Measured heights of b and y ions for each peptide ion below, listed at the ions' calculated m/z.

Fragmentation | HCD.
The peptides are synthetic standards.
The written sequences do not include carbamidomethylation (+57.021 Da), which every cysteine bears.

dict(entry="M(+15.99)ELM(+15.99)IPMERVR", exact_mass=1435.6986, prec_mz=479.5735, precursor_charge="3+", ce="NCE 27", mz=[175.1190,277.0853,345.6894,390.1693,394.2158,430.2885,450.7578,524.2755,537.2047,580.8176,645.3389,787.4243], relInt=[9,16,2,10,67,2,31,71,3,100,39,7], annotation=["y1","b2","y5²⁺","b3","y6²⁺","y3","y7²⁺","y8²⁺","b4","y9²⁺","y10²⁺","y6"])

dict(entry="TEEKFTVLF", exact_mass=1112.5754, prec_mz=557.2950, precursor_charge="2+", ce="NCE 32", mz=[166.0863,231.0975,279.1703,488.2351,635.3035,736.3512,835.4196,883.4924,948.5037], relInt=[100,6,29,6,7,14,33,30,11], annotation=["y1","b2","y2","b4","b5","b6","b7","y7","b8"])

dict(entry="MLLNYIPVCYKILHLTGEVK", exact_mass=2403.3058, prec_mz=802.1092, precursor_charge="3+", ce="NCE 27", mz=[147.1128,245.1318,246.1812,358.2159,432.2453,472.2588,635.3221,698.3618,730.9001,748.4062,783.4359,828.9608,885.5027,896.5200,967.0344,1009.6041,1015.5519,1024.0559,1080.5979,1460.7930,1656.9142], relInt=[4,64,8,12,3,6,17,3,4,6,8,100,28,3,15,4,7,23,18,3,10], annotation=["y1","b2","y2","b3","y4","b4","b5","b11²⁺","y12²⁺","b6","y7","y14²⁺","y15²⁺","y8","y16²⁺","y9","b17²⁺","y17²⁺","y18²⁺","y12","y14"])

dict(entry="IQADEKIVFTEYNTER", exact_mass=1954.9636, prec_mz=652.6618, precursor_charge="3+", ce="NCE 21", mz=[175.1190,242.1499,313.1870,341.6614,405.2092,449.2556,456.7065,519.2521,522.7899,530.2407,573.3137,579.7749,637.8350,682.3155,685.3515,700.3644,764.8857,776.3881,798.4356,811.3581,822.3992,857.9178,897.5040,912.4058,1044.5724,1059.4741,1145.6201,1158.5426], relInt=[6,27,11,6,10,9,16,30,11,23,12,5,10,69,6,4,24,5,23,33,55,100,38,34,16,22,4,6], annotation=["y1","b2","b3","y5²⁺","y3","b8²⁺","y7²⁺","y4","b9²⁺","y8²⁺","b10²⁺","y9²⁺","b11²⁺","y5","b6","y11²⁺","y12²⁺","b13²⁺","b7","y6","y13²⁺","y14²⁺","b8","y7","b9","y8","b10","y9"])

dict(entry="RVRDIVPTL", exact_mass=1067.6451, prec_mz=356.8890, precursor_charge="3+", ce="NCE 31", mz=[132.1019,206.6426,233.1496,256.1768,264.1561,320.6981,330.2024,370.2323,418.7587,469.2825,527.3049,640.3889,739.4573], relInt=[22,2,1,1,100,40,1,49,12,3,2,5,4], annotation=["y1","b3²⁺","y2","b2","b4²⁺","b5²⁺","y3","b6²⁺","b7²⁺","b8²⁺","b4","b5","b6"])

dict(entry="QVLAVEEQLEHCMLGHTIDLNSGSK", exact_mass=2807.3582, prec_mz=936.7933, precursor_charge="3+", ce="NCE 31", mz=[147.1128,228.1343,234.1448,291.1663,341.2183,378.1983,412.2554,492.2412,536.2751,564.7858,605.3253,720.3522,766.8634,784.3658,833.4363,835.3929,899.9142,934.4840,1020.4855,1085.0068,1102.5273,1128.5643,1234.5808,1372.6890,1532.7196], relInt=[24,100,18,11,41,28,23,30,7,7,53,43,8,6,30,15,9,35,10,15,7,37,29,10,12], annotation=["y1","b2","y2","y3","b3","y4","b4","y5","y10²⁺","y11²⁺","y6","y7","y14²⁺","b13²⁺","y8","y15²⁺","y16²⁺","y9","y18²⁺","y19²⁺","b19²⁺","y11","y22²⁺","y13","y14"])

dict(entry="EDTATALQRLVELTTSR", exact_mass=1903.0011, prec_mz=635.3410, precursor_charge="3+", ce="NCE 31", mz=[175.1190,245.0768,262.1510,346.1245,363.1987,417.1616,464.2463,493.7487,537.8170,577.3304,601.8462,658.3882,693.9068,706.3730,744.4307,779.9492,805.4414,830.4730,887.9865,918.5255,1099.5742], relInt=[7,12,1,5,4,2,11,2,8,13,24,48,69,29,100,43,8,42,8,4,1], annotation=["y1","b2","y2","b3","y3","b4","y4","b9²⁺","y9²⁺","y5","y10²⁺","y11²⁺","y12²⁺","y6","y13²⁺","y14²⁺","y7","y15²⁺","y16²⁺","y8","b10"])